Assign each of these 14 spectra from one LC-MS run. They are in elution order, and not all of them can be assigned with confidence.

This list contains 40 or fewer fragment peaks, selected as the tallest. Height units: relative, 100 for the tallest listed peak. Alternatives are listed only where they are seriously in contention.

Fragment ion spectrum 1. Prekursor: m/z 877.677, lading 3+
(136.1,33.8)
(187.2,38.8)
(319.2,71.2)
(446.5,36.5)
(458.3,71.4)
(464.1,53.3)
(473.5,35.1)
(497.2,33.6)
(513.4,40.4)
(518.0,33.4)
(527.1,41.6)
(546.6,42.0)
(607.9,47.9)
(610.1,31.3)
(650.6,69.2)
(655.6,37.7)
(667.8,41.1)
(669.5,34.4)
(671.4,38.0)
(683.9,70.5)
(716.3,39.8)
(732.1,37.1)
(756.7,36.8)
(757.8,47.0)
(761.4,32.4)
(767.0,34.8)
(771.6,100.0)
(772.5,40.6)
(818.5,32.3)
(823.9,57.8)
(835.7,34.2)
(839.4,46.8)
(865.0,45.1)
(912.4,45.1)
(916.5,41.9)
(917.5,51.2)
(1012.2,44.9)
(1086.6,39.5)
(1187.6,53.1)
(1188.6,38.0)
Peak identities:
y3 +GSR	319.2
y5 +GH	513.4
y8 +GSN	771.6
y12	1086.6
y13 +T	1187.6
y15^2 +FQ	732.1
y8 M+1	772.5
y13 M+1	1188.6
Possible identities:
  GNNNNQDES(ph)DFQTGNGSGSNGHGSR as its M+1 isotope (0.85)
Bonds covered: 6 of 24
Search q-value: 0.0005
From protein: Transcriptional regulatory protein SDS3 (SDS3, P40505)
Order taken from the database: G1-D10, F11-Q12, G14-S17, G18-N20, G21-H22, G23-R25

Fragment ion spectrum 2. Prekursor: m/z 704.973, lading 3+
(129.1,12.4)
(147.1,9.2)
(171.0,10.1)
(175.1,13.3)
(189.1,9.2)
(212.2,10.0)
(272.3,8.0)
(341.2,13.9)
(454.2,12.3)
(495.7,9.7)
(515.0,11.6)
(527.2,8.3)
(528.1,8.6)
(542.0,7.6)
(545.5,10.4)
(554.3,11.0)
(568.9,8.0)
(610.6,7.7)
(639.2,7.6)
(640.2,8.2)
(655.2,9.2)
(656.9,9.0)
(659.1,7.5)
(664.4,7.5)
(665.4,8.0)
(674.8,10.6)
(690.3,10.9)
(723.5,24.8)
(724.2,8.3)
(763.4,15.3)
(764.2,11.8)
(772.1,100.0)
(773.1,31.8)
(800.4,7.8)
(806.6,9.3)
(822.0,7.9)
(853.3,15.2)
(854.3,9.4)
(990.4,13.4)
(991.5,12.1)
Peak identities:
y1 +R	175.1
y4 +QHS	527.2
y5 +Y	690.3
y6 +Y	853.3
y7 +H	990.4
y9^2 +ND	610.6
y10^2 +E	674.8
y11^2 +P	723.5
y12^2 +P	772.1
y12^3	515.0
b2 +ST	189.1
b2-H2O	171.0
a6	639.2
y6 M+1	854.3
Possible identities:
  STTS(ph)LPPENDHYYQHSR as its M+1 isotope (0.40)
  STT(ph)SLPPENDHYYQHSR as its M+1 isotope (0.35)
  S(ph)TTSLPPENDHYYQHSR as its M+1 isotope (0.15)
  ST(ph)TSLPPENDHYYQHSR as its M+1 isotope (0.10)
From protein: Phosphatidylinositol 4-phosphate 5-kinase MSS4 (MSS4, P38994)

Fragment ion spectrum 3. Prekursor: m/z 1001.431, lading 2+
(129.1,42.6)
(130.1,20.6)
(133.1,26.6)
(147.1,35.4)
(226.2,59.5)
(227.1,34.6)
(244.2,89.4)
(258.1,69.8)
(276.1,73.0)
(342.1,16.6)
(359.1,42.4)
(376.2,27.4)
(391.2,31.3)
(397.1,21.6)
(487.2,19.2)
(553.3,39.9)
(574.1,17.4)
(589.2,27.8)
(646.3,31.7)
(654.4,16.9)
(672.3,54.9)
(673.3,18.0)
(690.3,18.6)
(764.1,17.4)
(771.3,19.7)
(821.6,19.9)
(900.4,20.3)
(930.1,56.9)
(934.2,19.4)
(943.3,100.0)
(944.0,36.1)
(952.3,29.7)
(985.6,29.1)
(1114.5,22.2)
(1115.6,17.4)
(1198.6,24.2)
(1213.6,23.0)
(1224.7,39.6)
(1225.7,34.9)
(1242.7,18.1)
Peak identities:
y1 +K	147.1
y2 +E	276.1
y3 +D	391.2
y16^2	943.3
b2 +DQ	244.2
b3 +D	359.1
b4 +Q	487.2
b5 +S	574.1
b9	985.6
b10 +E	1114.5
b11 +V	1213.6
y1-H2O	129.1
y2-H2O	258.1
y5-H3PO4	589.2
y6-H3PO4	690.3
y6-NH3	771.3
y11-H3PO4	1242.7
b2-H2O	226.2
b3-NH3	342.1
parent-H3PO4^2	952.3
Possible identities:
  DQDQSSPKVEVTS(ph)EDEK as its M+1 isotope (0.75)
  DQDQSSPKVEVT(ph)SEDEK as its M+1 isotope (0.25)
From protein: 3-isopropylmalate dehydratase (LEU1, P07264)

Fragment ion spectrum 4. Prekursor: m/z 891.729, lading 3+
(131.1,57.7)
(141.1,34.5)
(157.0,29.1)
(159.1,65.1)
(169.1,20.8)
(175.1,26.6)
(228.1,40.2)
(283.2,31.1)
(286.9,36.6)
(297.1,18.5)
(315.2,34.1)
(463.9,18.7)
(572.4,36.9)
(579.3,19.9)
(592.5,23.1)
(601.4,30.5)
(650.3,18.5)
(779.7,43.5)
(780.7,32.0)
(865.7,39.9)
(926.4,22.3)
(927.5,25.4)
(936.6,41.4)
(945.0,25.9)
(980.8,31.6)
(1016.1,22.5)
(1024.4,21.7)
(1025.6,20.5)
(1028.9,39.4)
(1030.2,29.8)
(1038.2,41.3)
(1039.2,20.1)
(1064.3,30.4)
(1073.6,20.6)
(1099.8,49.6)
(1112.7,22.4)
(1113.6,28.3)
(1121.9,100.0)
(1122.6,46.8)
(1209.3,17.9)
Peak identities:
y1 +R	175.1
y5	572.4
y5^2	286.9
y8 +STS(ph)	927.5
y9 +P	1024.4
y12^2 +SST	650.3
y17^2	936.6
b2 +SA	159.1
b22^2	1099.8
y9-H3PO4	926.4
y9-H3PO4^2	463.9
y12-H3PO4^2	601.4
y15-H3PO4^2	779.7
y18-H3PO4^2	945.0
b2-H2O	141.1
b3-H2O	228.1
b4-H2O	315.2
a2	131.1
y21^2 or y22-H3PO4^2	1121.9
Possible identities:
  SASSPANADTDIQDSSTPSTS(ph)PSGRR as its M+1 isotope (0.60)
  SASSPANADTDIQDSSTPST(ph)SPSGRR as its M+1 isotope (0.10)
  SASSPANADTDIQDSSTPS(ph)TSPSGRR as its M+1 isotope (0.05)
  SASSPAN(deam)ADTDIQDSSTPSTS(ph)PSGRR (0.05)

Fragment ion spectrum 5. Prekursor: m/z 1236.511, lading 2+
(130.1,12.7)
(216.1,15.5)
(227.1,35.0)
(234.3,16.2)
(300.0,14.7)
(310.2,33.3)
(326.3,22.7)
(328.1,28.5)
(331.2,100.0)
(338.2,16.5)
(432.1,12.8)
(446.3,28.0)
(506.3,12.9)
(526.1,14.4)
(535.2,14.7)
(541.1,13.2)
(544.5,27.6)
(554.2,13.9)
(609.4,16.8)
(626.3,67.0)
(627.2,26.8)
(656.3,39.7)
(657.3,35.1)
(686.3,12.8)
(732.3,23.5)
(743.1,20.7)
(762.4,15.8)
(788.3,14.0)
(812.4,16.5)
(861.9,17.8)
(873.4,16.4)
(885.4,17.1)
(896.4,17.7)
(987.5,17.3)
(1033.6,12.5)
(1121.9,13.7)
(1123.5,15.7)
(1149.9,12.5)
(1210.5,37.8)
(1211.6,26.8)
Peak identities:
y2 +SK	234.3
y3 +P	331.2
y4 +D	446.3
y6 +PI	656.3
y9 +DES	987.5
y1-NH3	130.1
y2-H2O	216.1
b7-H3PO4	686.3
a8	885.4
Possible identities:
  TST(ph)PETSEPESEEDESPIDPSK as its M+1 isotope (0.30)
  TSTPETS(ph)EPESEEDESPIDPSK as its M+1 isotope (0.15)
  T(ph)STPETSEPESEEDESPIDPSK as its M+1 isotope (0.15)
  TS(ph)TPETSEPESEEDESPIDPSK as its M+1 isotope (0.10)

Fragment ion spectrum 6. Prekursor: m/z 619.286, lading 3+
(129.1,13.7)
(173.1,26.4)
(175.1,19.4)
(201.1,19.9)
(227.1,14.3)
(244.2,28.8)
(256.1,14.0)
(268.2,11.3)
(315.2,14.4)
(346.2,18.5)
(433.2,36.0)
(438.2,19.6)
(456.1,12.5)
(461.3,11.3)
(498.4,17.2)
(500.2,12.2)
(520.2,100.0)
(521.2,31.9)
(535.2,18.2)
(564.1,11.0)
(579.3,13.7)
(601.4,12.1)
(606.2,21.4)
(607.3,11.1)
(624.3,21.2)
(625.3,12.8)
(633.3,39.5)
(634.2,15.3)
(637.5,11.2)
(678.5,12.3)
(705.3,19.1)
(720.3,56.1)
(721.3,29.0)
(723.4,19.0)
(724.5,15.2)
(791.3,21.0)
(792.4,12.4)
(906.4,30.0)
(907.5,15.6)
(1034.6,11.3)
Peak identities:
y1 +R	175.1
y3 +GN	346.2
y4 +S	433.2
y5 +S	520.2
y6 +I	633.3
y7 +S	720.3
y8 +A	791.3
y9 +D	906.4
b5-H3PO4	456.1
b7-H3PO4	624.3
b8-H3PO4	723.4
y5 M+1	521.2
y6 M+1	634.2
y7 M+1	721.3
y8 M+1	792.4
y9 M+1	907.5
Possible identities:
  ESLGS(ph)PAVQDASISSGNR as its M+1 isotope (0.90)
  ES(ph)LGSPAVQDASISSGNR as its M+1 isotope (0.10)
Bonds covered: 8 of 17
From protein: Activator of C kinase protein 1 (ACK1, Q07622)
Order taken from the database: E1-Q9, G16-N17

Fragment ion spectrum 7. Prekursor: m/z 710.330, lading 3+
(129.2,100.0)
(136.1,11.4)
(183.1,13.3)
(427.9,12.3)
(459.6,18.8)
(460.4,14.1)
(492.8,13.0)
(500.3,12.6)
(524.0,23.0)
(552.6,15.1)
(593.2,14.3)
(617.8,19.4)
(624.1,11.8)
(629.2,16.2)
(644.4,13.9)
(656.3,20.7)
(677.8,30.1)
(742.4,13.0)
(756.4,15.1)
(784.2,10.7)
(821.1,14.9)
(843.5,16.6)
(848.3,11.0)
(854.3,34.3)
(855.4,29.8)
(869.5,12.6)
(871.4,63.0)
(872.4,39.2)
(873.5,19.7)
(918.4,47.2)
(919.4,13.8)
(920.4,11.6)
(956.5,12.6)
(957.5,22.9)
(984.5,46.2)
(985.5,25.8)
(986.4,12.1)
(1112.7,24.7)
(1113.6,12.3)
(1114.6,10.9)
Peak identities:
y10^2	629.2
b6	742.4
b7 +E	871.4
b8 +I	984.5
b8^2	492.8
b9 +K	1112.7
y1-H2O	129.2
y5-H3PO4	593.2
y8-H3PO4	918.4
y9-H3PO4^2	524.0
b7-NH3	854.3
a7	843.5
parent-H3PO4^3	677.8
b8 M+1	985.5
b9 M+1	1113.6
Possible identities:
  DLRVEEEIKPLDDM(ox)DS(ph)K as its M+1 isotope (0.99)
Bonds covered: 4 of 16
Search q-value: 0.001
From protein: Choline transporter (HNM1, P19807)
Order taken from the database: D1-E6, P10-K17

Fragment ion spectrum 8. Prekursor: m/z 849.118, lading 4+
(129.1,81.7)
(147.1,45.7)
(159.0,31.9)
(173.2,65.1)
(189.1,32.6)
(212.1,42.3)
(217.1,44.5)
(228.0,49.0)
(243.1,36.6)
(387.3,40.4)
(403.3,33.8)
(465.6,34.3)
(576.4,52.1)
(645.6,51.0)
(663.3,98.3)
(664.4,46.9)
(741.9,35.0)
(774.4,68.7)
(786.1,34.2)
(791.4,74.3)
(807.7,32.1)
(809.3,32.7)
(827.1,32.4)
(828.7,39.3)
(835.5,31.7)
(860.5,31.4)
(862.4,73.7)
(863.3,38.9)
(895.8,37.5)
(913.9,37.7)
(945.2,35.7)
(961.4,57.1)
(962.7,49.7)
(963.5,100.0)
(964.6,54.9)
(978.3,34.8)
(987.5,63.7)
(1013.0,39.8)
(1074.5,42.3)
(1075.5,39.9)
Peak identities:
y1 +K	147.1
y5	576.4
y6 +S	663.3
y7 +Q	791.4
y8 +A	862.4
y9 +T	963.5
b2 +SE	217.1
b4 +GE	403.3
b16^2	961.4
y1-H2O	129.1
y2-H2O	243.1
a2	189.1
y6 M+1	664.4
y8 M+1	863.3
y9 M+1	964.6
Possible identities:
  SEGETS(ph)EDEDEFDEKNPAIVQTAQSSDLNK as its M+1 isotope (0.65)
  SEGET(ph)SEDEDEFDEKNPAIVQTAQSSDLNK as its M+1 isotope (0.20)
From protein: Glycerol 3-phosphate/dihydroxyacetone phosphate dual substrate-specific sn-1 acyltransferase (GPT2, A7A027)

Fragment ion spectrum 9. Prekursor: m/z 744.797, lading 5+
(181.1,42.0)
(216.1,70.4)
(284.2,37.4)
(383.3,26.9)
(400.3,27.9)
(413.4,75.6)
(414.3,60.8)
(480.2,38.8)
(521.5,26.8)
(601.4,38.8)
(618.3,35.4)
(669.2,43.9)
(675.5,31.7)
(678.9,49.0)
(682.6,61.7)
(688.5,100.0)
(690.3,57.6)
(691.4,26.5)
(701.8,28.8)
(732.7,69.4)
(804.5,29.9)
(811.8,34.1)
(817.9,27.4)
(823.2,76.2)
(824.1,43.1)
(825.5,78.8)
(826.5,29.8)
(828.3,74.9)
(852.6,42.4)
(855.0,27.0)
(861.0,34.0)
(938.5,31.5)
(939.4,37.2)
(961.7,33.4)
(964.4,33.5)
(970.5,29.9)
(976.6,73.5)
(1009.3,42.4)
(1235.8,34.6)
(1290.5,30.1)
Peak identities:
y5	601.4
y6 +S	688.5
y7 +H	825.5
y7^2	413.4
y8 +L	938.5
y11 +PSL	1235.8
y11^2	618.3
b2 +SQ	216.1
y3-NH3	400.3
y25-H2O^3	970.5
b5-NH3	480.2
y7 M+1	826.5
Possible identities:
  SQPPSVVPLHLTTSTSRKT(ph)EQEPSLLHSAIIER as its M+1 isotope (0.15)
  SQPPSVVPLHLTTS(ph)TSRKTEQEPSLLHSAIIER as its M+1 isotope (0.15)
  SQPPS(ph)VVPLHLTTSTSRKTEQEPSLLHSAIIER as its M+1 isotope (0.15)
  SQPPSVVPLHLTTSTS(ph)RKTEQEPSLLHSAIIER as its M+1 isotope (0.15)

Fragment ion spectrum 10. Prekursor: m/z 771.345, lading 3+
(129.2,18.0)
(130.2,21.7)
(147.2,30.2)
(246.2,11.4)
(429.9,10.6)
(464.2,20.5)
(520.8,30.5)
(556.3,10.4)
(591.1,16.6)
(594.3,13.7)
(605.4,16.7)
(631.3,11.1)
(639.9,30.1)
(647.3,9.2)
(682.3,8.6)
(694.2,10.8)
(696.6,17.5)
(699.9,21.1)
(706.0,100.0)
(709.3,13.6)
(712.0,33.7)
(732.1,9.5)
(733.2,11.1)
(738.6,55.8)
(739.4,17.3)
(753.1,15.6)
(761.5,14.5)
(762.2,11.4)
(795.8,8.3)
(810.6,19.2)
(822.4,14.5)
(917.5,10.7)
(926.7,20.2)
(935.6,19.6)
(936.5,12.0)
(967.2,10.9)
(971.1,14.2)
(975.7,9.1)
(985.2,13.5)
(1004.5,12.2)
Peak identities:
y1 +K	147.2
y2 +V	246.2
y6	594.3
y7 +D	709.3
y8 +L	822.4
y9 +I	935.6
b10^2	605.4
y1-H2O	129.2
y1-NH3	130.2
y9-H2O	917.5
y10-H3PO4	1004.5
b8-H3PO4^2	464.2
b9-H3PO4^2	520.8
b10-H3PO4^2	556.3
b11-H3PO4^2	639.9
b12-H3PO4^2	696.6
b13-H3PO4^2	753.1
b14-H3PO4^2	810.6
parent-H3PO4^3	738.6
y9 M+1	936.5
Possible identities:
  S(ph)NNDDRRSLAS(ph)ILDSSSSVK as its M+1 isotope (0.65)
  SNNDDRRS(ph)LAS(ph)ILDSSSSVK as its M+1 isotope (0.20)
From protein: Uncharacterized protein JIP4 (JIP4, Q03361)

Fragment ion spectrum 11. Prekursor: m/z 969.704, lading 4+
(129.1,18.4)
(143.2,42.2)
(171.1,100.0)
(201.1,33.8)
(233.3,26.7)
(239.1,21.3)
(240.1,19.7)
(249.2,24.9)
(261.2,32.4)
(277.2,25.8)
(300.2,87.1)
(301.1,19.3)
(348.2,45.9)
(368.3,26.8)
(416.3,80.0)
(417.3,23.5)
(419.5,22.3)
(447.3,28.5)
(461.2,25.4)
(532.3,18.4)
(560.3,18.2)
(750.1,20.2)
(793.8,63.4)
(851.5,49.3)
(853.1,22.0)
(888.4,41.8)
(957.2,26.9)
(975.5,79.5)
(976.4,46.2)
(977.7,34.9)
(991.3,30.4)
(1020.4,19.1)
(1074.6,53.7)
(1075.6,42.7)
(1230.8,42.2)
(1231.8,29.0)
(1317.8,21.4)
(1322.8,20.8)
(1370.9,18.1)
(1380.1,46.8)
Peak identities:
y4	416.3
y8	888.4
y9 +S	975.5
y10 +V	1074.6
y13 +SGV	1317.8
y17^2	851.5
b2 +VA	171.1
b3 +E	300.2
b4 +F	447.3
b5 +L	560.3
b10	1020.4
y1-H2O	129.1
y2-NH3	201.1
a2	143.2
a5	532.3
y25-H3PO4^2 or b24^2	1322.8
y4 M+1	417.3
y9 M+1	976.4
y10 M+1	1075.6
Possible identities:
  VAEFLGSTSQIS(ph)DTEFEHDPEASSGVVSSEQKPTAK as its M+1 isotope (0.35)
  VAEFLGSTSQISDT(ph)EFEHDPEASSGVVSSEQKPTAK as its M+1 isotope (0.25)
  VAEFLGSTS(ph)QISDTEFEHDPEASSGVVSSEQKPTAK as its M+1 isotope (0.10)
  VAEFLGS(ph)TSQISDTEFEHDPEASSGVVSSEQKPTAK as its M+1 isotope (0.10)

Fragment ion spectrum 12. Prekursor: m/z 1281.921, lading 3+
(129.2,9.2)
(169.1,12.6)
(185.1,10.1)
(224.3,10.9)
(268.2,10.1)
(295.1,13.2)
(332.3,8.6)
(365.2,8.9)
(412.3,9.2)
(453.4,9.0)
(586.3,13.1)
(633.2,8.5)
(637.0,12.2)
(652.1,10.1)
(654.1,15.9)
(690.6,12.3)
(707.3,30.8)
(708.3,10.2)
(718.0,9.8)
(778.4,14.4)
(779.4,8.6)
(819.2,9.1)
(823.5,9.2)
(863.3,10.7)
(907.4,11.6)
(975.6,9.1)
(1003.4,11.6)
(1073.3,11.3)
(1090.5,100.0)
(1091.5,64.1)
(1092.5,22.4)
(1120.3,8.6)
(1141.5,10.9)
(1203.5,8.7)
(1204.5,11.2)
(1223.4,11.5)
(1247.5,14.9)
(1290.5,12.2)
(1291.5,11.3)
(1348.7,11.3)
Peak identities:
y6	707.3
y7 +A	778.4
y10 +PSQ	1090.5
y11 +I	1203.5
y12 +S	1290.5
b5	654.1
b8-H3PO4	907.4
y6 M+1	708.3
y7 M+1	779.4
y10 M+1	1091.5
y12 M+1	1291.5
Possible identities:
  WTNDHPSS(ph)PSQYQYPSQPALSTSIPSQAPSFSNR as its M+1 isotope (0.25)
  WTNDHPSSPSQYQYPSQPALS(ph)TSIPSQAPSFSNR as its M+1 isotope (0.20)
  WTNDHPSSPSQYQYPS(ph)QPALSTSIPSQAPSFSNR as its M+1 isotope (0.10)
  WTNDHPSSPSQYQYPSQPALST(ph)SIPSQAPSFSNR as its M+1 isotope (0.10)

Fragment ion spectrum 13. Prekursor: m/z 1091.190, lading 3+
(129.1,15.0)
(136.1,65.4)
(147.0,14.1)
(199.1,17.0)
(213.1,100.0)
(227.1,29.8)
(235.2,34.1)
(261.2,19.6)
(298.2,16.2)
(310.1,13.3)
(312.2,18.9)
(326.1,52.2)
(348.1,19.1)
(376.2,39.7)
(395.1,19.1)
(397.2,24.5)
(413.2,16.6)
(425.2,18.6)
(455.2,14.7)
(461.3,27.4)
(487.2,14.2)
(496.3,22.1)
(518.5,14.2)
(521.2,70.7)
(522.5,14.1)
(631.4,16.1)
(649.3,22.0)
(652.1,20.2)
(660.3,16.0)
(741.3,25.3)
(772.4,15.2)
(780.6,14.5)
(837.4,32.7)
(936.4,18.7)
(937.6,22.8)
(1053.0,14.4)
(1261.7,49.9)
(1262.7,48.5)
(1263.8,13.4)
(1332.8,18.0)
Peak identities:
y1 +K	147.0
y2 +N	261.2
y3^2 +Y	213.1
y4 +P	521.2
y5 +K	649.3
y6^2 +T	376.2
y7 +S	837.4
y8 +V	936.4
y9^2 +V	518.5
y11 +PE	1261.7
y12 +A	1332.8
y1-H2O	129.1
a2	235.2
y5-H2O or y11^2	631.4
Y immonium	136.1
y11 M+1	1262.7
Possible identities:
  YVPDVTYTLC(cam)GT(ph)PDYIAPEVVSTKPYNK as its M+1 isotope (0.60)
  YVPDVTYT(ph)LC(cam)GTPDYIAPEVVSTKPYNK as its M+1 isotope (0.10)
  YVPDVT(ph)YTLC(cam)GTPDYIAPEVVSTKPYNK as its M+1 isotope (0.10)

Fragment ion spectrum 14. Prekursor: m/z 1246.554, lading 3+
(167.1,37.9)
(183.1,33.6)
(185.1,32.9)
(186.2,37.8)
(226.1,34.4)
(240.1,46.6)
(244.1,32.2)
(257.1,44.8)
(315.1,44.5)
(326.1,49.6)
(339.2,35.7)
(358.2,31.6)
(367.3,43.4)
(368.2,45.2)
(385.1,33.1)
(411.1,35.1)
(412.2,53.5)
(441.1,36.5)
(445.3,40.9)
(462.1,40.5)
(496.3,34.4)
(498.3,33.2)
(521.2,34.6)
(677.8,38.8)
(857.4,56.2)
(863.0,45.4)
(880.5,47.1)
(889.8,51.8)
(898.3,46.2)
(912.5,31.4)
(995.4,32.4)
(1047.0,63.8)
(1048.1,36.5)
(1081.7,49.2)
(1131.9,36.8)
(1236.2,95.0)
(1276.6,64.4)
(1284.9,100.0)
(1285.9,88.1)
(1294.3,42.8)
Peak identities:
y7	880.5
y8 +D	995.4
y18^2	1047.0
y22^3	857.4
y23^3 +P	889.8
b2 +NA	186.2
b3 +E	315.1
b4 +M(ox)	462.1
y19-H3PO4^2	1081.7
y22^2 or y23-H3PO4^2	1284.9
Possible identities:
  NAEM(ox)FPS(ph)PTPPLVS(ph)PTAVIEEENDDSVREFSR as its M+1 isotope (0.75)
  NAEM(ox)FPSPT(ph)PPLVS(ph)PTAVIEEENDDSVREFSR as its M+1 isotope (0.15)
From protein: Protein SRL3 (SRL3, P36167)

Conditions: Organism(s): Saccharomyces cerevisiae. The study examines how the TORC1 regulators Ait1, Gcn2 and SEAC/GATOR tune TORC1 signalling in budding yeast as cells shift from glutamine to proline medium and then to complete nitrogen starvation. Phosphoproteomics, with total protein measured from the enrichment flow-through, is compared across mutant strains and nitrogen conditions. The digestion used trypsin. What were the spectra measured on? Orbitrap Fusion Lumos. Fragment tolerance: 0.5 m/z.